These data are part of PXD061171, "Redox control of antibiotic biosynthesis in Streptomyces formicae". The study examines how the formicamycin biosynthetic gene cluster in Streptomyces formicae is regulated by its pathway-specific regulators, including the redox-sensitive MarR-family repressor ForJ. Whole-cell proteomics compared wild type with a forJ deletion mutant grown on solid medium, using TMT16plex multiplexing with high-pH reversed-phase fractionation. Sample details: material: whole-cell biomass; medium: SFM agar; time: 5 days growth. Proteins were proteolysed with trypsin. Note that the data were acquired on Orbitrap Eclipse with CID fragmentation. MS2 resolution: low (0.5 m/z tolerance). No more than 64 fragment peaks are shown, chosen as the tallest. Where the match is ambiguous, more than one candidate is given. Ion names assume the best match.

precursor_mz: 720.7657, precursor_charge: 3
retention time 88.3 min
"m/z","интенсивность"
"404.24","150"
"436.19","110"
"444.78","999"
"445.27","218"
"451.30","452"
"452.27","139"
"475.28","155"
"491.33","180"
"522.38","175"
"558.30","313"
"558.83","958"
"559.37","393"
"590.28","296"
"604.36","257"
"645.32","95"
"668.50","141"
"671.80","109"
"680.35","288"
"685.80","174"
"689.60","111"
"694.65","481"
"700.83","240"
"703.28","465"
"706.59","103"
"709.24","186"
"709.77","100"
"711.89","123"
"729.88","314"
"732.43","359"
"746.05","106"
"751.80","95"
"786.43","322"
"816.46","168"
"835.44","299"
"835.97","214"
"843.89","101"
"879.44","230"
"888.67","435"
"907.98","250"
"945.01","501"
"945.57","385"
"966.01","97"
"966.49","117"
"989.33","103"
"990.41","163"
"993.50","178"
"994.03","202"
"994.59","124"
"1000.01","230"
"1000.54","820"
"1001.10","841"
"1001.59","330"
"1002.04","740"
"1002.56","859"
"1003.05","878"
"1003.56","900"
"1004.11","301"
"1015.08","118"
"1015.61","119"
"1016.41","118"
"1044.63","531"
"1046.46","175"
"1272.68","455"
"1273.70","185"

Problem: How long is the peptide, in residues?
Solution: It has 16 residues.

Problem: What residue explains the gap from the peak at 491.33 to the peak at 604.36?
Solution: Observed 113.03, residue mass 113.08, matched to leucine or isoleucine (L/I).

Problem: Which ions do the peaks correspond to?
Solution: 732.43 [y_6], 444.78 [y_7^2 +R], 1003.56 [y_8 +D], 558.83 [y_9^2 +L], 835.44 [y_14^2], 491.33 [b_2 +(+304.21)-AD], 604.36 [b_3 +L], 816.46 [b_5 +IV], 1044.63 [b_7 +LD], 1272.68 [b_9 +LD], 945.01 [b_14^2], 994.03 [b_15^2 +P], 888.67 [b_13^2 or y_7], 1273.70 [b_9 isotope]

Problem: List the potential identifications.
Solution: (+304.21)-ADLIVLDLDRPHLLPR, 98%